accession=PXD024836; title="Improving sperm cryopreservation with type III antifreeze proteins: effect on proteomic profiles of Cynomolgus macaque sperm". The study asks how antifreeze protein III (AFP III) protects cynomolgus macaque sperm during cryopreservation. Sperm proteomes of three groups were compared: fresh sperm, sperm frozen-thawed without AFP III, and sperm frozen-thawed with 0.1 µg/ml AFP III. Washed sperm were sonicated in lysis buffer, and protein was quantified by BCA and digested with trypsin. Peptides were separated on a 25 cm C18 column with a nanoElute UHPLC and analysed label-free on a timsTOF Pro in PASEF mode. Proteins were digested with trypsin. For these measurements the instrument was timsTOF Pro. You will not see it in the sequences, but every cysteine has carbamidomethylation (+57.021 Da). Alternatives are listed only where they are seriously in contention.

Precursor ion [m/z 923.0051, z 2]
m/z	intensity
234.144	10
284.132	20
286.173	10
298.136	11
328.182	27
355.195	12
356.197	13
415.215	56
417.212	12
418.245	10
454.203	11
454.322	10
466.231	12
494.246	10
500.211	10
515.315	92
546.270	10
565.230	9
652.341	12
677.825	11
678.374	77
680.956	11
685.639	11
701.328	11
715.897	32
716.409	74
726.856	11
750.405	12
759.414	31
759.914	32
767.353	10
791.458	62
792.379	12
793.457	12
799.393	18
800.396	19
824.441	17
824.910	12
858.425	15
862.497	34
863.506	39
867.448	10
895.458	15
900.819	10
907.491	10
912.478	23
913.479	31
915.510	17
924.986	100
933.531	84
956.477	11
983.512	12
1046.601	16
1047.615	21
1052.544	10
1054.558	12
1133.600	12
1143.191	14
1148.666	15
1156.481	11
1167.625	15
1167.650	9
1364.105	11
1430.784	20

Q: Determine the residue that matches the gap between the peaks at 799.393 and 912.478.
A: Measured gap 113.085 versus residue mass 113.084: a match to leucine or isoleucine (L/I).

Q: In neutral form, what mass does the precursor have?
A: Mass (neutral) 1843.996 Da, computed as (m/z − 1.00728) × 2.

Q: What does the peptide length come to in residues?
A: 17 residues in total.

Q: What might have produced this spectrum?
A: VVESPWTLAALYPALSK
Probability correct: 99%

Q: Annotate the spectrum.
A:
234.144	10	y2
284.132	20	?
286.173	10	int. TLA
298.136	11	?
328.182	27	b3
355.195	12	?
356.197	13	?
415.215	56	b4
417.212	12	?
418.245	10	?
454.203	11	?
454.322	10	?
466.231	12	?
494.246	10	?
500.211	10	int. ESPW
515.315	92	y5
546.270	10	?
565.230	9	?
652.341	12	?
677.825	11	?
678.374	77	y6
680.956	11	?
685.639	11	?
701.328	11	?
715.897	32	y13^2
716.409	74	?
726.856	11	?
750.405	12	y14-H2O^2
759.414	31	y14^2
759.914	32	y14^2+i
767.353	10	?
791.458	62	y7
792.379	12	?
793.457	12	?
799.393	18	b7
800.396	19	?
824.441	17	?
824.910	12	?
858.425	15	?
862.497	34	y8
863.506	39	?
867.448	10	?
895.458	15	?
900.819	10	?
907.491	10	?
912.478	23	b8
913.479	31	?
915.510	17	y9-H2O
924.986	100	?
933.531	84	y9
956.477	11	?
983.512	12	b9
1046.601	16	y10
1047.615	21	?
1052.544	10	?
1054.558	12	b10
1133.600	12	?
1143.191	14	?
1148.666	15	?
1156.481	11	?
1167.625	15	?
1167.650	9	b11
1364.105	11	?
1430.784	20	y13

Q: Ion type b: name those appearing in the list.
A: b3, b4, b7, b8, b9, b10 and b11.

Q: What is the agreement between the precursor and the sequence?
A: Compared with the calculated m/z (923.0115), the error amounts to -6.9 ppm.

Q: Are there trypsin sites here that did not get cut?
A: No missed cleavages.